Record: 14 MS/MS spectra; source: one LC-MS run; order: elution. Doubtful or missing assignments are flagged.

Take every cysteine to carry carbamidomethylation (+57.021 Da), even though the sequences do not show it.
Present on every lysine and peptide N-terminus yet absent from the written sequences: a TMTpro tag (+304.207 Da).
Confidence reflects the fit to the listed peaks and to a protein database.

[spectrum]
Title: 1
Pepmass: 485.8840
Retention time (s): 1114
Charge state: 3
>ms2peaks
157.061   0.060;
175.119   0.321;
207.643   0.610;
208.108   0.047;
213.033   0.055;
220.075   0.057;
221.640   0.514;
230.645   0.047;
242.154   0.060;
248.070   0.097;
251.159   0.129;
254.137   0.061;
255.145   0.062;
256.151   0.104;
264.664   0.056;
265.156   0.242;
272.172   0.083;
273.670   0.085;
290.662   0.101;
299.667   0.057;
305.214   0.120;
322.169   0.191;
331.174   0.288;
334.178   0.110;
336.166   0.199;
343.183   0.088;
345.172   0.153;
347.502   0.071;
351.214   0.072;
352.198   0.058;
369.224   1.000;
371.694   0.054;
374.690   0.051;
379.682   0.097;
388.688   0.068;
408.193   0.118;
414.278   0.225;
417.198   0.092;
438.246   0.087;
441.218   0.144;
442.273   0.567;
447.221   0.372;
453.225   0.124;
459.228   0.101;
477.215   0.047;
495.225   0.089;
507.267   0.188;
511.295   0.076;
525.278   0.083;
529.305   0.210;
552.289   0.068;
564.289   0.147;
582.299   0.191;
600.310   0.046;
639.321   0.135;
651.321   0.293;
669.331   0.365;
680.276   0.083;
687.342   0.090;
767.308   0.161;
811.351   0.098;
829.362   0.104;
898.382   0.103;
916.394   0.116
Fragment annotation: 175.119 [y1], 272.172 [y2], 369.224 [y3], 680.276 [y6], 767.308 [y7], 442.273 [b1], 221.640 [b1^2+], 529.305 [b2], 265.156 [b2^2+], 345.172 [b3^2+], 388.688 [b4^2+], 417.198 [b5^2+], 255.145 [y2-NH3], 351.214 [y3-H2O], 352.198 [y3-NH3], 438.246 [y4-H3PO4], 525.278 [y5-H3PO4], 582.299 [y6-H3PO4], 669.331 [y7-H3PO4], 829.362 [y8-H3PO4], 916.394 [y9-H3PO4], 511.295 [b2-H2O], 256.151 [b2-H2O^2+], 336.166 [b3-H2O^2+], 379.682 [b4-H2O^2+], 408.193 [b5-H2O^2+], 495.225 [b7-H3PO4^2+], 414.278 [a1], 453.225 [p-H3PO4^3+], 220.075 [int SC-CO], 248.070 [int SC], 305.214 [cleaved tag]
ID: HSCSGSS(+79.97)PPR
Posterior probability: 95%
Next best: none
PTMs: phosphorylation on S7 | Calculated monoisotopic mass: 1454.6298 Da | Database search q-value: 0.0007 | Protein: Serine/arginine repetitive matrix protein 2 (SRRM2, Q9UQ35) | Stretches of unproven order: S6-S7

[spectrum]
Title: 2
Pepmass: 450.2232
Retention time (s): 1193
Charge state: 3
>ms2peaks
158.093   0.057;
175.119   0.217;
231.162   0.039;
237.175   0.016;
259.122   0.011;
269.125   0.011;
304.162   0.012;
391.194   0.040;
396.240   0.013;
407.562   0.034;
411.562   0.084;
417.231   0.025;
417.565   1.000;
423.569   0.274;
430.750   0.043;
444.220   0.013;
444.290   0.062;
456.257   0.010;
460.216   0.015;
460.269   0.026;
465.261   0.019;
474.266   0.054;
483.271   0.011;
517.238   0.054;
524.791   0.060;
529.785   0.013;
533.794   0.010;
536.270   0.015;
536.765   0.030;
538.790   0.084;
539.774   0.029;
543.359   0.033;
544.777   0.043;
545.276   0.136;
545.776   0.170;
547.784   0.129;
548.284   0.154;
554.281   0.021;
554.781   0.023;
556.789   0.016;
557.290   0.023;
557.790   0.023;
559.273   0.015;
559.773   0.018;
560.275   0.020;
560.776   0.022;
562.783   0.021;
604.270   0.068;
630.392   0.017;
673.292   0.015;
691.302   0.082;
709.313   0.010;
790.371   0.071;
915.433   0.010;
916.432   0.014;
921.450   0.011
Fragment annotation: 175.119 [y1], 304.162 [y2], 391.194 [y3], 231.162 [b1^2+], 396.240 [b5^2+], 158.093 [y1-NH3], 460.216 [y4-H3PO4], 517.238 [y5-H3PO4], 259.122 [y5-H3PO4^2+], 604.270 [y6-H3PO4], 691.302 [y7-H3PO4], 790.371 [y8-H3PO4], 543.359 [b2-NH3], 630.392 [b3-NH3], 430.750 [b6-H3PO4^2+], 474.266 [b7-H3PO4^2+], 538.790 [b8-H3PO4^2+], 417.565 [p-H3PO4^3+], 444.220 [p-H2O^3+]
ID: RVSSGS(+79.97)SER
Posterior probability: 98%
Next best: none
PTMs: phosphorylation on S6 | Calculated monoisotopic mass: 1347.6468 Da | Protein: Cytokine-like nuclear factor N-PAC (GLYR1, Q49A26) | Stretches of unproven order: V2-G5

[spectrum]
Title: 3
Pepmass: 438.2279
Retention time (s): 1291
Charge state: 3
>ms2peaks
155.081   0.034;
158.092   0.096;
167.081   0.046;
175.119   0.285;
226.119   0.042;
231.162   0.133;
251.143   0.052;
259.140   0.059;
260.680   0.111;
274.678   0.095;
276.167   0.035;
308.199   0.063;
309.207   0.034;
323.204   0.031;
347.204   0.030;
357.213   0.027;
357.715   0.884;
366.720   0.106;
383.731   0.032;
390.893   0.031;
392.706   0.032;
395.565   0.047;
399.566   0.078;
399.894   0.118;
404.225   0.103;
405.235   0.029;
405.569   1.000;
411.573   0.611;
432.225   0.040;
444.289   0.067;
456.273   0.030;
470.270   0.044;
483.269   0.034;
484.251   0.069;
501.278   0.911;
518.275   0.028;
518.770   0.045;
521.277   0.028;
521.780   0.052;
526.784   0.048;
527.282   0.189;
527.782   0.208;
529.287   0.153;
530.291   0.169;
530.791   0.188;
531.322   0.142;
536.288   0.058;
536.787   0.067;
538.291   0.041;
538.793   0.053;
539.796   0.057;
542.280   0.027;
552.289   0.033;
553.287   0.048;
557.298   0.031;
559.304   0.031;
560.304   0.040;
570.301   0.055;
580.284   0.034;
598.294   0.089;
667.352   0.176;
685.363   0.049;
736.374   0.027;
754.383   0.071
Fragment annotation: 175.119 [y1], 276.167 [y2], 347.204 [y3], 404.225 [y4], 501.278 [y5], 251.143 [y5^2+], 231.162 [b1^2+], 274.678 [b2^2+], 323.204 [b3^2+], 158.092 [y1-NH3], 259.140 [y2-NH3], 483.269 [y5-H2O], 484.251 [y5-NH3], 570.301 [y6-H3PO4], 667.352 [y7-H3PO4], 754.383 [y8-H3PO4], 531.322 [b2-NH3], 357.715 [b4-H3PO4^2+], 470.270 [b7-H3PO4^2+], 405.569 [p-H3PO4^3+], 432.225 [p-H2O^3+], 155.081 [int PG], 226.119 [int PGA]
ID: RSPS(+79.97)PGATR
Posterior probability: 99%
Next best: none
PTMs: phosphorylation on S4 | Calculated monoisotopic mass: 1311.6621 Da | Protein: Striated muscle preferentially expressed protein kinase (SPEG, Q15772) | Stretches of unproven order: none

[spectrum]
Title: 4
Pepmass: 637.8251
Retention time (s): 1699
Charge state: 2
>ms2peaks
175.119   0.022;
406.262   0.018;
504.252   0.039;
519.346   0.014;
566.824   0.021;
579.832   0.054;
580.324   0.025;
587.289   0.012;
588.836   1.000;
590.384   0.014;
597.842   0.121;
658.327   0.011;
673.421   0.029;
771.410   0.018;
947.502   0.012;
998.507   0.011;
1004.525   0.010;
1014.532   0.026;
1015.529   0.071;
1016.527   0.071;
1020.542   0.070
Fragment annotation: 175.119 [y1], 504.252 [y4], 406.262 [b1], 519.346 [b2], 590.384 [b3], 587.289 [y5-H3PO4], 658.327 [y6-H3PO4], 673.421 [b4-H3PO4], 588.836 [p-H3PO4^2+]
ID: TIAT(+79.97)SQNR
Posterior probability: 85%
Next best: TIATS(+79.97)QNR (prob. 15%)
Localization is not certain.
PTMs: phosphorylation on T4 | Calculated monoisotopic mass: 1273.6352 Da | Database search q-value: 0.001 | Protein: Prohibitin-2 (PHB2, Q99623) | Stretches of unproven order: S5-N7

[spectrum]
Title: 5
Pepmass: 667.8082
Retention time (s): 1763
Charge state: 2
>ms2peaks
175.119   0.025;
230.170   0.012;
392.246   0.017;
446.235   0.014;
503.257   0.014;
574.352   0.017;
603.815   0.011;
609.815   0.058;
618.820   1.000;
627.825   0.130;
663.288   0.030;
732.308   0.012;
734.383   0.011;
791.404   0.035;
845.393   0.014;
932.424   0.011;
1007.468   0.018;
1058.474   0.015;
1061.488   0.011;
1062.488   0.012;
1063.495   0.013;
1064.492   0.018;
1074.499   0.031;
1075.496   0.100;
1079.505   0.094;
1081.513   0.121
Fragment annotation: 175.119 [y1], 446.235 [y4], 503.257 [y5], 663.288 [y6], 392.246 [b1], 732.308 [y7-H3PO4], 845.393 [y8-H3PO4], 574.352 [b3-H3PO4], 734.383 [b4-H3PO4], 791.404 [b5-H3PO4], 618.820 [p-H3PO4^2+]
ID: SIS(+79.97)CGPSSR
Posterior probability: 99%
Next best: none
PTMs: phosphorylation on S3 | Calculated monoisotopic mass: 1333.6022 Da | Stretches of unproven order: I2-S3, P6-S8

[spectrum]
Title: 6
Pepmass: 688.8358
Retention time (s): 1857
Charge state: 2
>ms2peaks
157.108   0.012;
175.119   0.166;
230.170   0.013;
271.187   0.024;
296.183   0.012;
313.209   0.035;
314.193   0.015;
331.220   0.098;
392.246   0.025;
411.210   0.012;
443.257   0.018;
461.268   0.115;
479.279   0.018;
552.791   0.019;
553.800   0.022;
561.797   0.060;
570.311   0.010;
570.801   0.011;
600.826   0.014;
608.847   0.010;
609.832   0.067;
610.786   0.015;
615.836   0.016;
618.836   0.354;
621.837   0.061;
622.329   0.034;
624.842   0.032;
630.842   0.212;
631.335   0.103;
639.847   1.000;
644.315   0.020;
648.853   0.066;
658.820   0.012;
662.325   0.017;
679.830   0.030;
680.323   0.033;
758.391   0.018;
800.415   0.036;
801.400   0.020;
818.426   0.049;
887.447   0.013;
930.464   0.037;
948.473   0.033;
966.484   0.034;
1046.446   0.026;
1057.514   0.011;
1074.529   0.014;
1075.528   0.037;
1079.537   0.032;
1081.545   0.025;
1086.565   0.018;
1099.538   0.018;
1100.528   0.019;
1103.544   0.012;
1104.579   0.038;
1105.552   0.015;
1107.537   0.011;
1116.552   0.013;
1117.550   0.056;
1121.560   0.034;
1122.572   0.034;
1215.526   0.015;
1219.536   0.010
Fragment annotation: 175.119 [y1], 331.220 [y2], 818.426 [y7], 392.246 [b1], 1046.446 [b7], 157.108 [y1-H2O], 313.209 [y2-H2O], 314.193 [y2-NH3], 800.415 [y7-H2O], 801.400 [y7-NH3], 887.447 [y8-H3PO4], 461.268 [b2-H3PO4], 948.473 [b7-H3PO4], 1104.579 [b8-H3PO4], 552.791 [b8-H3PO4^2+], 639.847 [p-H3PO4^2+], 679.830 [p-H2O^2+], 680.323 [p-NH3^2+], 644.315 [int PAFGDR]
ID: SS(+79.97)PAFGDRR
Posterior probability: 99%
Next best: none
PTMs: phosphorylation on S2 | Calculated monoisotopic mass: 1375.6570 Da | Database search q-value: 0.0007 | Protein: Delta-aminolevulinic acid dehydratase (ALAD, P13716) | Stretches of unproven order: P3-D7

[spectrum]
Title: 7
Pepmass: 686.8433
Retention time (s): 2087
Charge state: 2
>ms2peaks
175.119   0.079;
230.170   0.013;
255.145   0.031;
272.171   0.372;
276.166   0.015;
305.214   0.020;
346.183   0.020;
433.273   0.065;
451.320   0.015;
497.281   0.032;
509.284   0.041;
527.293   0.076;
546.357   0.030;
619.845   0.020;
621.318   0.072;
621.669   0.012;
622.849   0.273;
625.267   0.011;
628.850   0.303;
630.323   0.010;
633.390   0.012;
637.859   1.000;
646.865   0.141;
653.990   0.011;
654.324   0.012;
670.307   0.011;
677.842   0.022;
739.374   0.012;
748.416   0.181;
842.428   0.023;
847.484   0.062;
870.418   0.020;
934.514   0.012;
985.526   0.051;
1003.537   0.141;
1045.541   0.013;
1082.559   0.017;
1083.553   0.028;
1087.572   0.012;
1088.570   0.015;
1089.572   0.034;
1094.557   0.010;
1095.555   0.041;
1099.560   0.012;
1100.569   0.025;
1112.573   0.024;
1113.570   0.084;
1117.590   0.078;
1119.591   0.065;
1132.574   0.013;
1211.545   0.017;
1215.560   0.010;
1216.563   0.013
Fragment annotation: 175.119 [y1], 272.171 [y2], 625.267 [y5], 433.273 [b1], 546.357 [b2], 633.390 [b3], 748.416 [b4], 847.484 [b5], 934.514 [b6], 255.145 [y2-NH3], 527.293 [y5-H3PO4], 842.428 [y8-H3PO4], 1003.537 [b7-H3PO4], 637.859 [p-H3PO4^2+], 677.842 [p-H2O^2+], 305.214 [cleaved tag]
ID: QLSDVSS(+79.97)PR
Posterior probability: 99%
Next best: none
PTMs: phosphorylation on S7 | Calculated monoisotopic mass: 1371.6720 Da | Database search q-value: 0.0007 | Protein: Ankycorbin (RAI14, Q9P0K7) | Stretches of unproven order: none

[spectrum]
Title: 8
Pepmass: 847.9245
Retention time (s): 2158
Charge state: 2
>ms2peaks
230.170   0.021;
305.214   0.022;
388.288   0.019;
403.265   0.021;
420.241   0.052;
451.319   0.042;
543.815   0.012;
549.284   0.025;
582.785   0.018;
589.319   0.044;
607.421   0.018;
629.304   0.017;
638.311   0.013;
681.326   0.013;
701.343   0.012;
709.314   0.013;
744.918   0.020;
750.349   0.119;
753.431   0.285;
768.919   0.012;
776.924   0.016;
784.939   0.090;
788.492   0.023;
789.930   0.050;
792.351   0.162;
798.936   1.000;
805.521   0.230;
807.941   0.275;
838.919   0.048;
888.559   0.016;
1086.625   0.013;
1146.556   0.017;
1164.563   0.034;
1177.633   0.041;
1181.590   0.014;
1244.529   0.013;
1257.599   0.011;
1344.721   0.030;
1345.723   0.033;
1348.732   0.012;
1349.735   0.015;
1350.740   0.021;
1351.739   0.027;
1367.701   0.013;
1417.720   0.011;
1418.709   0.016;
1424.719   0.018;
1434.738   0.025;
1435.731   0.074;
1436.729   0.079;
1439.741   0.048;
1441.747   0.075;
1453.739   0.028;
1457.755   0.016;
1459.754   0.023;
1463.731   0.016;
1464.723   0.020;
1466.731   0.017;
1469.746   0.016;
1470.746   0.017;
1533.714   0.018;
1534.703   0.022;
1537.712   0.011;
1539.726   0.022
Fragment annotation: 451.319 [y1], 607.421 [y2], 805.521 [y4], 403.265 [y4^2+], 1146.556 [y6], 638.311 [y7^2+], 420.241 [b1], 549.284 [b2], 709.314 [b3], 1244.529 [b7], 788.492 [y4-NH3], 888.559 [y5-H3PO4], 1177.633 [y7-H3PO4], 1257.599 [y7-H2O], 589.319 [y7-H3PO4^2+], 629.304 [y7-H2O^2+], 792.351 [b4-H3PO4], 681.326 [a3], 798.936 [p-H3PO4^2+], 838.919 [p-H2O^2+], 305.214 [cleaved tag]
ID: DECT(+79.97)PTRK
Posterior probability: 99%
Next best: none
PTMs: phosphorylation on T4 | Calculated monoisotopic mass: 1693.8356 Da | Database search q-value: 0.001 | Protein: U2 snRNP-associated SURP motif-containing protein (U2SURP, O15042) | Stretches of unproven order: P5-T6

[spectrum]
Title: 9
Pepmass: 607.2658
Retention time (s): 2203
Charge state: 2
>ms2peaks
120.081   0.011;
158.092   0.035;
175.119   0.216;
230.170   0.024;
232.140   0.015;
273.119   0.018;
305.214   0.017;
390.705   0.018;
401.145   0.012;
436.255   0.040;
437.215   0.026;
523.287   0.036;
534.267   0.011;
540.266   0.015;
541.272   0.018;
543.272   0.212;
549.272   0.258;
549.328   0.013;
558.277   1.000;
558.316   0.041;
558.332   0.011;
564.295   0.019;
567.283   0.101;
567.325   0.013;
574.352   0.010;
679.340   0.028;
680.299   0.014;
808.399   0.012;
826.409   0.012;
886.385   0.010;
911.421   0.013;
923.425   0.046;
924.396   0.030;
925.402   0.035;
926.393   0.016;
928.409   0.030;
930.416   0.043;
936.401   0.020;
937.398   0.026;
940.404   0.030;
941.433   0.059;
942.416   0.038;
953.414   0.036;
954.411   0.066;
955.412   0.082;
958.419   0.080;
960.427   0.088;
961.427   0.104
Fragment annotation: 175.119 [y1], 437.215 [y3], 436.255 [b1], 523.287 [b2], 158.092 [y1-NH3], 273.119 [y2-NH3], 680.299 [y6-H3PO4], 679.340 [b4-H3PO4], 826.409 [b5-H3PO4], 941.433 [b6-H3PO4], 558.277 [p-H3PO4^2+], 120.081 [F immonium], 305.214 [cleaved tag]
ID: MSSS(+79.97)FDR
Posterior probability: 50%
Next best: MSS(+79.97)SFDR (prob. 45%)
Localization is not certain.
Protein: Myelin expression factor 2 (MYEF2, Q9P2K5)

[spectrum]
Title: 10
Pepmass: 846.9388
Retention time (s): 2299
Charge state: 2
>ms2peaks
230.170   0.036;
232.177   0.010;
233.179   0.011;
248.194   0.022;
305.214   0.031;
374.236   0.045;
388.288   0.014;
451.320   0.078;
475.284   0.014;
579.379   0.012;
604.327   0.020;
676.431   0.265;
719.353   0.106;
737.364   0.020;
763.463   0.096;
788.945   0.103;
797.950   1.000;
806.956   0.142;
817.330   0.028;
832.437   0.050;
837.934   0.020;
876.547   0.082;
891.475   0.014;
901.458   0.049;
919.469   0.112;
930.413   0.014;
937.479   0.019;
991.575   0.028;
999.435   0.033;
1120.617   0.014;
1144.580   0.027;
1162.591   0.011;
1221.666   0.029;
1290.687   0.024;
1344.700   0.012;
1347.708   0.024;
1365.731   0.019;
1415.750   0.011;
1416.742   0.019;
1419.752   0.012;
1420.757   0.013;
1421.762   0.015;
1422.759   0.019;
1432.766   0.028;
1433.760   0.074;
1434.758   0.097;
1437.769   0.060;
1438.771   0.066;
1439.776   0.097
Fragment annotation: 451.320 [y1], 579.379 [y2], 676.431 [y3], 763.463 [y4], 876.547 [y5], 991.575 [y6], 1120.617 [y7], 1221.666 [y8], 817.330 [b4], 930.413 [b5], 475.284 [b2-H3PO4], 604.327 [b3-H3PO4], 719.353 [b4-H3PO4], 832.437 [b5-H3PO4], 919.469 [b6-H3PO4], 999.435 [b6-H2O], 1144.580 [b8-H3PO4], 797.950 [p-H3PO4^2+], 837.934 [p-H2O^2+], 305.214 [cleaved tag]
ID: S(+79.97)TEDLSPQK
Posterior probability: 99%
Next best: none
PTMs: phosphorylation on S1 | Calculated monoisotopic mass: 1691.8628 Da | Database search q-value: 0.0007 | Protein: Erbin (ERBIN, Q96RT1) | Stretches of unproven order: none

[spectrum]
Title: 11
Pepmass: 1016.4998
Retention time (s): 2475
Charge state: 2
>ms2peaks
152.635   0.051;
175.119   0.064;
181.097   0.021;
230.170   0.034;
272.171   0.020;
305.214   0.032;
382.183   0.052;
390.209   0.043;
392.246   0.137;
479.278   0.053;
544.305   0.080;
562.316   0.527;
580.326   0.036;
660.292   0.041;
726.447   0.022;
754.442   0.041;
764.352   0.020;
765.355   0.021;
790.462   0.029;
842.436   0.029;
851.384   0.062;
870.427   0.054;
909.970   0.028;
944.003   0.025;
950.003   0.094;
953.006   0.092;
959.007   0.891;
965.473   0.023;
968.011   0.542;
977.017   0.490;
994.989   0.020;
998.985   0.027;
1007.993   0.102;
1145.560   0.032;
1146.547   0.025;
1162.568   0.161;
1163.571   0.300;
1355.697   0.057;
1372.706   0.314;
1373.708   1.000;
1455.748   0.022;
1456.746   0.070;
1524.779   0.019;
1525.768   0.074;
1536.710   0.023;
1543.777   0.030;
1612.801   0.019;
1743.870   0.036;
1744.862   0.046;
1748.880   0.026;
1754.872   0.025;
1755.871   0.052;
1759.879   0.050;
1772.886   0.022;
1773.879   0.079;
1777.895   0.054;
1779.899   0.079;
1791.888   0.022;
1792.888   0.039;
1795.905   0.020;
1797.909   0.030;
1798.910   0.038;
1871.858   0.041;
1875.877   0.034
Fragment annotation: 175.119 [y1], 390.209 [y3], 764.352 [y7], 851.384 [y8], 1162.568 [y11], 1372.706 [y13], 392.246 [b1], 479.278 [b2], 660.292 [b3], 870.427 [b5], 1455.748 [y14-H3PO4], 562.316 [b3-H3PO4], 842.436 [a5], 1007.993 [p-NH3^2+], 305.214 [cleaved tag]
ID: SST(+79.97)PLPTISSSAENTR
Posterior probability: 99%
Next best: none
PTMs: phosphorylation on T3 | Calculated monoisotopic mass: 2030.9846 Da | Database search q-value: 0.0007 | Protein: Lamina-associated polypeptide 2, isoform alpha (TMPO, P42166) | Stretches of unproven order: P4-L5, P6-I8, S10-E13, N14-T15

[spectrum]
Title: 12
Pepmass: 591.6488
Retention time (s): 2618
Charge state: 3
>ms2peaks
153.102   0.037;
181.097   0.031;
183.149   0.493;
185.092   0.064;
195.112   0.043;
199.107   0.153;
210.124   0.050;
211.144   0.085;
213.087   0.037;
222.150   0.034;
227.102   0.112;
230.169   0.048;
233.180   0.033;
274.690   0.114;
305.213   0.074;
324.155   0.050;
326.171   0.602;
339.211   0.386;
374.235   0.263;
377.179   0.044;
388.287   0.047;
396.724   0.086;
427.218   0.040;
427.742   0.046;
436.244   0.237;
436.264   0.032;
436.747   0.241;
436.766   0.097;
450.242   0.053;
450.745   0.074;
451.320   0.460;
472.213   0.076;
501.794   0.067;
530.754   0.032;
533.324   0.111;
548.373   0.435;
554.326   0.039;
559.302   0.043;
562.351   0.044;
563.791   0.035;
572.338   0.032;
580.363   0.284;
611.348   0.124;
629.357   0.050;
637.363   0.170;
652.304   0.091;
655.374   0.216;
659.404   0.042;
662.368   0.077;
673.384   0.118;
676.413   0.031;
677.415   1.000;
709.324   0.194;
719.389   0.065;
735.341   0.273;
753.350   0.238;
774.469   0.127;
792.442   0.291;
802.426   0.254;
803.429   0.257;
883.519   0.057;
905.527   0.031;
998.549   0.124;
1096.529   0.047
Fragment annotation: 451.320 [y1], 580.363 [y2], 677.415 [y3], 339.211 [y3^2+], 792.442 [y4], 396.724 [y4^2+], 905.527 [y5], 501.794 [y6^2+], 472.213 [b1], 1096.529 [b7], 562.351 [y2-H2O], 659.404 [y3-H2O], 572.338 [b3-H3PO4], 652.304 [b3-H2O], 673.384 [b4-H3PO4], 753.350 [b4-H2O], 883.519 [b6-H3PO4], 998.549 [b7-H3PO4], 326.171 [int PID], 427.218 [int TPID], 305.213 [cleaved tag]
ID: S(+79.97)PTTPIDPEK
Posterior probability: 99%
Next best: none
PTMs: phosphorylation on S1 | Calculated monoisotopic mass: 1771.9254 Da | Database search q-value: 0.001 | Protein: Calmodulin-regulated spectrin-associated protein 2 (CAMSAP2, Q08AD1) | Stretches of unproven order: P2-T4

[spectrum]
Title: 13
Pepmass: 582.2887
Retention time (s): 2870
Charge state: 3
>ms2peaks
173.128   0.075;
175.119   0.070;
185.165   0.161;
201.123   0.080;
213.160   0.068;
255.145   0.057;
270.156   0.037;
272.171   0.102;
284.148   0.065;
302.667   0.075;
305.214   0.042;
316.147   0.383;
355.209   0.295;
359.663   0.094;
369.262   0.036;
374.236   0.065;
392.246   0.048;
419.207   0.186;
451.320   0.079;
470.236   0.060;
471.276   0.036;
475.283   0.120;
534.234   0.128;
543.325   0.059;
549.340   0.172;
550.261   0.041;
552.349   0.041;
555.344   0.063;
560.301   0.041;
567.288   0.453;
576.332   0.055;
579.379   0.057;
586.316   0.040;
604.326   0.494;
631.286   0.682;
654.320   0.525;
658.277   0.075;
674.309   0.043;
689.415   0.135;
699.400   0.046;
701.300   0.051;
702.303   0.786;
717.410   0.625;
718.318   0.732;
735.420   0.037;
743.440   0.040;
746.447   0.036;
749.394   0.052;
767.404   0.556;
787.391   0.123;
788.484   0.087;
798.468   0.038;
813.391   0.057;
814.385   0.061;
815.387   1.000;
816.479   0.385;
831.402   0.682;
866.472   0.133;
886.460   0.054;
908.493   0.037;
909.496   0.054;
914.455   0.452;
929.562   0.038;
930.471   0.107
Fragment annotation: 175.119 [y1], 272.171 [y2], 419.207 [y3], 534.234 [y4], 631.286 [y5], 316.147 [y5^2+], 718.318 [y6], 359.663 [y6^2+], 831.402 [y7], 930.471 [y8], 392.246 [b1], 702.303 [b3], 815.387 [b4], 914.455 [b5], 255.145 [y2-NH3], 355.209 [y3-CH4SO], 470.236 [y4-CH4SO], 567.288 [y5-CH4SO], 284.148 [y5-CH4SO^2+], 654.320 [y6-CH4SO], 767.404 [y7-CH4SO], 813.391 [y7-H2O], 866.472 [y8-CH4SO], 475.283 [b2-H3PO4], 604.326 [b3-H3PO4], 717.410 [b4-H3PO4], 816.479 [b5-H3PO4], 929.562 [b6-H3PO4], 674.309 [a3], 787.391 [a4], 886.460 [a5], 173.128 [int LS-CO], 185.165 [int LV-CO], 201.123 [int LS], 213.160 [int LV], 305.214 [cleaved tag]
ID: ST(+79.97)ELVLSPDM(+15.99)PR
Posterior probability: 95%
Next best: S(+79.97)TELVLSPDM(+15.99)PR (prob. 5%)
Localization is not certain.
PTMs: phosphorylation on T2 and oxidation on M10 | Calculated monoisotopic mass: 1743.8439 Da | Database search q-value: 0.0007 | Protein: RB1-inducible coiled-coil protein 1 (RB1CC1, Q8TDY2) | Stretches of unproven order: T2-E3

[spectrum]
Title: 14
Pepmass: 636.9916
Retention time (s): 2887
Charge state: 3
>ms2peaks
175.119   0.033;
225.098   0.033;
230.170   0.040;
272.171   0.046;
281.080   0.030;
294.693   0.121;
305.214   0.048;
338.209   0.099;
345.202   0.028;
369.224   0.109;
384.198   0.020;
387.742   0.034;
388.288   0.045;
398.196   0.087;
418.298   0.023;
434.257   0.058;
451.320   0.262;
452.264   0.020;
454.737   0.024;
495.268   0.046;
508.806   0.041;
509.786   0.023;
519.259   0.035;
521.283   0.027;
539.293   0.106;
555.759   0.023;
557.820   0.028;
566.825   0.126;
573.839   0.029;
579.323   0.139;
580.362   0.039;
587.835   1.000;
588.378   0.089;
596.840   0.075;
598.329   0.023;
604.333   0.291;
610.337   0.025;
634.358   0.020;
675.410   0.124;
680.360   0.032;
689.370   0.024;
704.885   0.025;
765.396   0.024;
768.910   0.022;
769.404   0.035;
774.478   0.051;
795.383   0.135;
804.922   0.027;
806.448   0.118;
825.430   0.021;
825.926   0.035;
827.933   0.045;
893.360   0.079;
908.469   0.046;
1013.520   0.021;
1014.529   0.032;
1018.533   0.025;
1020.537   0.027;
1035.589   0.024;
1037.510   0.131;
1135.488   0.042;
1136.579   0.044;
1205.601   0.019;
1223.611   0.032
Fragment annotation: 451.320 [y1], 588.378 [y2], 294.693 [y2^2+], 675.410 [y3], 338.209 [y3^2+], 774.478 [y4], 387.742 [y4^2+], 452.264 [y5^2+], 508.806 [y6^2+], 434.257 [b1], 893.360 [b4], 1135.488 [b6], 689.370 [y9-H3PO4^2+], 680.360 [b3-H3PO4], 795.383 [b4-H3PO4], 908.469 [b5-H3PO4], 1037.510 [b6-H3PO4], 1136.579 [b7-H3PO4], 1223.611 [b8-H3PO4], 604.333 [p-H3PO4^3+], 305.214 [cleaved tag]
ID: EYT(+79.97)DLEVSHK
Posterior probability: 99%
Next best: none
PTMs: phosphorylation on T3 | Calculated monoisotopic mass: 1907.9527 Da | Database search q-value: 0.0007 | Protein: Reticulon-4 (RTN4, Q9NQC3) | Stretches of unproven order: Y2-D4

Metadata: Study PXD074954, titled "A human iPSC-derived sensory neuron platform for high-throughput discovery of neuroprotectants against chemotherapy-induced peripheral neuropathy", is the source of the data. The biological source of the sample is Homo sapiens. Recorded for this sample: run type: fraction series; extract: Fe-NTA phosphopeptide enrichment; fraction: 11. Enzyme used for proteolysis: trypsin. How were the spectra acquired? On Orbitrap Ascend, using HCD.